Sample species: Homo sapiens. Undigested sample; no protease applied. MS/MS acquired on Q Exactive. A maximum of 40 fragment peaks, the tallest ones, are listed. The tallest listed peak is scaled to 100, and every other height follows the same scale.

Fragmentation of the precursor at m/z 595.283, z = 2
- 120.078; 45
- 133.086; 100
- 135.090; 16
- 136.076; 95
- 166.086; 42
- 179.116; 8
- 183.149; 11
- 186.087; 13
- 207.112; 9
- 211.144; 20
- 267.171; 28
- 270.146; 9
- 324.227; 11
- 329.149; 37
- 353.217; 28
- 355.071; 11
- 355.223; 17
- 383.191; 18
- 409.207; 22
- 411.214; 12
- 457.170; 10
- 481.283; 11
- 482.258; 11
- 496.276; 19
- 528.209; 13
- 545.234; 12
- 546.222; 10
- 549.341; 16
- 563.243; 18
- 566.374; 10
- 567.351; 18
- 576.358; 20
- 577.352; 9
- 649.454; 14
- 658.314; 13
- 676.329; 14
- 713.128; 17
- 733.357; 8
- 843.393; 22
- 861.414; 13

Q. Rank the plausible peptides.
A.
- QFDTALGQYF (confidence 99%)

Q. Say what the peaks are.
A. 166.086 [y1]; 329.149 [y2]; 563.243 [b5]; 676.329 [b6]; 733.357 [b7]; 861.414 [b8]; 545.234 [b5-18]; 546.222 [b5-17]; 658.314 [b6-18]; 843.393 [b8-18]; 136.076 [immonium Y]

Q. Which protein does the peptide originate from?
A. Nuclear pore membrane glycoprotein 210 (NUP210, Q8TEM1), residues 1633 to 1642.